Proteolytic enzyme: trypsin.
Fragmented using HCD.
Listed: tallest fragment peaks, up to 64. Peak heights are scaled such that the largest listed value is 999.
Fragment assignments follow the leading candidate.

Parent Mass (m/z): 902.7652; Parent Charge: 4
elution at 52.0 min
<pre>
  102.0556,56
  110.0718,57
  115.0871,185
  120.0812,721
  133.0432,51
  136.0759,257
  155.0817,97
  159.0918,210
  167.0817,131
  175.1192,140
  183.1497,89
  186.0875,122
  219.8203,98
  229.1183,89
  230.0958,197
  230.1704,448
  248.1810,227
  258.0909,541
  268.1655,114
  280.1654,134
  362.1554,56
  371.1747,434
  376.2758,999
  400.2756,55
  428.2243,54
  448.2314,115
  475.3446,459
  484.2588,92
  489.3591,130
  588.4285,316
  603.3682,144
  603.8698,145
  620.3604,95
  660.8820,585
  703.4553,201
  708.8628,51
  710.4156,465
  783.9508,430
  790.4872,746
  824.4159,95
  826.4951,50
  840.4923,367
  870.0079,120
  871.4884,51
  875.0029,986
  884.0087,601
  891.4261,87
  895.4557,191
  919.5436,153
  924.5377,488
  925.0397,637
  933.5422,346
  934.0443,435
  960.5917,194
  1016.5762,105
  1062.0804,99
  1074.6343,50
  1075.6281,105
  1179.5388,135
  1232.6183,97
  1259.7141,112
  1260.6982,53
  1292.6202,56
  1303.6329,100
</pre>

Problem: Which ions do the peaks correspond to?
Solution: 120.0812 F immonium, 133.0432 C(cam) immonium, 136.0759 Y immonium, 186.0875 int. GQ, 229.1183 int. DL, 230.0958 int. PC[Carbamidomethyl]-28, 230.1704 whole tag, 258.0909 int. PC[Carbamidomethyl], 371.1747 int. PC[Carbamidomethyl]I, 376.2758 y1, 400.2756 b2, 475.3446 y2, 484.2588 int. PC[Carbamidomethyl]IL, 588.4285 y3, 603.3682 b7(2+), 603.8698 b7(2+) 13C, 620.3604 b4, 660.8820 b8(2+), 703.4553 y4, 710.4156 b9(2+), 783.9508 b10(2+), 790.4872 y5, 840.4923 b11(2+), 875.0029 b12-18(2+), 884.0087 b12(2+), 924.5377 b13-18(2+), 925.0397 b13-18(2+) 13C, 933.5422 b13(2+), 934.0443 b13(2+) 13C, 960.5917 y7, 1062.0804 b15(2+), 1074.6343 y8, 1259.7141 y10

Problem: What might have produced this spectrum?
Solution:
  [TMT6plex]-GLYGIK[TMT6plex]DDVFLSVPC[Carbamidomethyl]ILGQNGISDLVK[TMT6plex]: 99%

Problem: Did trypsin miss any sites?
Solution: Cleavage did not occur after K6; the total is 1.

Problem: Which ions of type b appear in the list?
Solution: b2, b4, b7, b8, b9, b10, b11, b12, b13 and b15.